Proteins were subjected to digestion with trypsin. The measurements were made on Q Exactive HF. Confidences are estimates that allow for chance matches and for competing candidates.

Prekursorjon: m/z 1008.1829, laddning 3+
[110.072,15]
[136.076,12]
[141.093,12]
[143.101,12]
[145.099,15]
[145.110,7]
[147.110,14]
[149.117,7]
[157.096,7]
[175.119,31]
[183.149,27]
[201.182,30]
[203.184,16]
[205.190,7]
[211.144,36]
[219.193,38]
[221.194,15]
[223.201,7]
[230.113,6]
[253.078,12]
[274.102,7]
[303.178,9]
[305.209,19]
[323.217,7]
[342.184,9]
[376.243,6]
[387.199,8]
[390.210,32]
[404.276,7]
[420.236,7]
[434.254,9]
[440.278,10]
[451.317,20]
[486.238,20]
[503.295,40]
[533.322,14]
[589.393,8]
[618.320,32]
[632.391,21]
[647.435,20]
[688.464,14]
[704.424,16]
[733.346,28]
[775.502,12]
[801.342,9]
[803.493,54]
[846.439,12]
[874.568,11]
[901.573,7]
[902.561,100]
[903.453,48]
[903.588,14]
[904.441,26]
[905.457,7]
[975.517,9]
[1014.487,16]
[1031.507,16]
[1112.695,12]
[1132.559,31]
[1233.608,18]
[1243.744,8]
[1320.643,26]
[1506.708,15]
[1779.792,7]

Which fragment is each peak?
y1 = 175.12; y2 = 303.18; y3 = 390.21; y4 = 503.30; y5 = 618.32; y6 = 733.35; y7 = 846.44; y8 = 903.45; y9 = 1031.51; y10 = 1132.56; y11 = 1233.61; y12 = 1320.64; y14 = 1506.71; y17 = 1779.79; b4 = 704.42; b5 = 803.49; b6 = 902.56; b8 = 1112.70; b9 = 1243.74; y9-NH3 = 1014.49; a5 = 775.50; a6 = 874.57; int GV = 157.10; int PL-CO = 183.15; int PL = 211.14; int TQ = 230.11; int GSE = 274.10; int PLM = 342.18; int PLMGS = 486.24; int K(+304.21)GVV = 688.46

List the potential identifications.
VDK(+304.21)GVVPLMGSEGESTTQGLDDLSQR - 0.99

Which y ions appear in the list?
y1, y2, y3, y4, y5, y6, y7, y8, y9, y10, y11, y12, y14 and y17.

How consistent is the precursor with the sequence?
Calculated m/z: 1008.1817; error: +1.2 ppm.

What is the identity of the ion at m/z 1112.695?
It is b8 at m/z 1112.695: the first 8 residues (VDKGVVPL), charge 1+.